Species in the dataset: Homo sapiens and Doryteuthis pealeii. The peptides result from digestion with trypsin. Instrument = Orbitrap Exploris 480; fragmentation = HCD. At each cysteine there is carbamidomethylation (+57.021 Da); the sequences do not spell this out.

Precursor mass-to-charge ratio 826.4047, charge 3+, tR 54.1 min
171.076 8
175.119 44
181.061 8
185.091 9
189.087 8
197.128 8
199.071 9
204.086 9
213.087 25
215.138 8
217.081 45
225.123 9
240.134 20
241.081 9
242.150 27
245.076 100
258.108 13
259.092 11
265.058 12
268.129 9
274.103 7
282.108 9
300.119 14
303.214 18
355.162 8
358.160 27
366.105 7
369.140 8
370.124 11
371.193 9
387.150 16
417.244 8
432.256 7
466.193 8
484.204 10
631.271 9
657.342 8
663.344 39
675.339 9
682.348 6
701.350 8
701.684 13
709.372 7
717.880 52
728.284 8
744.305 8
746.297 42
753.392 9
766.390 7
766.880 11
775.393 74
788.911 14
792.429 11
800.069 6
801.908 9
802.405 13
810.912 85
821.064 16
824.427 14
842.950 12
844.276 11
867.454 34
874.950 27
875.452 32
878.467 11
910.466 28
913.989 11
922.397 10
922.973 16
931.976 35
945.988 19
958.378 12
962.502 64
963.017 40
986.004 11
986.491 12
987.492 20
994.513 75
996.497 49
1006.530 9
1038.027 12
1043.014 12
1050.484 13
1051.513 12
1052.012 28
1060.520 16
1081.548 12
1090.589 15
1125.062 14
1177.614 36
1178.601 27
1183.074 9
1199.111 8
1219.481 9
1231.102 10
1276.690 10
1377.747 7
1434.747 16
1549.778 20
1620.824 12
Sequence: DELQEEIAN[+0.9840]GTVSKSSLNEEKR 99%
Monoisotopic mass: 2476.1929 Da
Bond coverage: 16 of 21
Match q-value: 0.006
From protein: Non-muscle myosin II heavy chain (Q8SWQ7)
Marked peaks:
m/z 175.12: y1
m/z 303.21: y2
m/z 432.26: y3
m/z 675.34: y5
m/z 875.45: y7
m/z 1090.59: y9
m/z 1177.61: y10
m/z 1276.69: y11
m/z 1434.75: y13
m/z 717.88: y13 2+
m/z 1549.78: y14
m/z 775.39: y14 2+
m/z 1620.82: y15
m/z 810.91: y15 2+
m/z 867.45: y16 2+
m/z 931.98: y17 2+
m/z 996.50: y18 2+
m/z 1060.52: y19 2+
m/z 245.08: b2
m/z 358.16: b3
m/z 744.31: b6
m/z 709.37: y13-NH3 2+
m/z 766.39: y14-H2O 2+
m/z 766.88: y14-NH3 2+
m/z 801.91: y15-H2O 2+
m/z 802.41: y15-NH3 2+
m/z 922.97: y17-H2O 2+
m/z 987.49: y18-H2O 2+
m/z 1051.51: y19-H2O 2+
m/z 1052.01: y19-NH3 2+
m/z 217.08: a2
m/z 241.08: int(EE-H2O)
m/z 242.15: int(LQ)
m/z 258.11: int(QE)
m/z 259.09: int(EE)
m/z 274.10: int(N[+0.9840]GT)
m/z 369.14: int(QEE-H2O)
m/z 371.19: int(ELQ)
m/z 387.15: int(QEE)